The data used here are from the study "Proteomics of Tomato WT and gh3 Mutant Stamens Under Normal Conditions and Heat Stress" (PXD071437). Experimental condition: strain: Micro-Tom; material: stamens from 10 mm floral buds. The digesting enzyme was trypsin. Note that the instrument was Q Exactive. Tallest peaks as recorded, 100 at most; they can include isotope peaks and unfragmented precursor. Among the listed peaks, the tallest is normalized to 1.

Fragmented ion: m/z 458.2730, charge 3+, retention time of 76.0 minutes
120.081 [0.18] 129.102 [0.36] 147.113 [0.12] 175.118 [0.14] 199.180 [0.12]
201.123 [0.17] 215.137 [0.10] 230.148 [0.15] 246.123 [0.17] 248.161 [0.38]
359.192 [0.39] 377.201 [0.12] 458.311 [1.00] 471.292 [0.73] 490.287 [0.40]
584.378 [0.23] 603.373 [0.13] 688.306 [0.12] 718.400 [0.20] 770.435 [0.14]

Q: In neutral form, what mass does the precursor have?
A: 1371.797 Da, calculated as (m/z − 1.00728) × 3.

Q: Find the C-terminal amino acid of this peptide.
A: K (lysine).

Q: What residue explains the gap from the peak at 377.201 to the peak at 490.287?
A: The match is leucine or isoleucine (L/I): gap 113.086, residue mass 113.084.

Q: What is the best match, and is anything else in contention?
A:
* KLSAAIADILETK 0.99

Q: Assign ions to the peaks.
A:
- y1, 147.113
- y2, 248.161
- y3, 377.201
- y4, 490.287
- y5, 603.373
- y6, 718.400
- b5, 471.292
- b6, 584.378
- b8, 770.435
- y1-H2O, 129.102
- y2-H2O, 230.148
- y3-H2O, 359.192
- LS internal, 201.123

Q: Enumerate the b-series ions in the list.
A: b5, b6 and b8.

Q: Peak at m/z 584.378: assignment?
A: m/z 584.378: b6, the first 6 residues (KLSAAI), charge 1+.

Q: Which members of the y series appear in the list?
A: y1, y2, y3, y4, y5 and y6.

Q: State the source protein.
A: Macrophage migration inhibitory factor homolog (A0A3Q7IIS3), residues 76 to 88.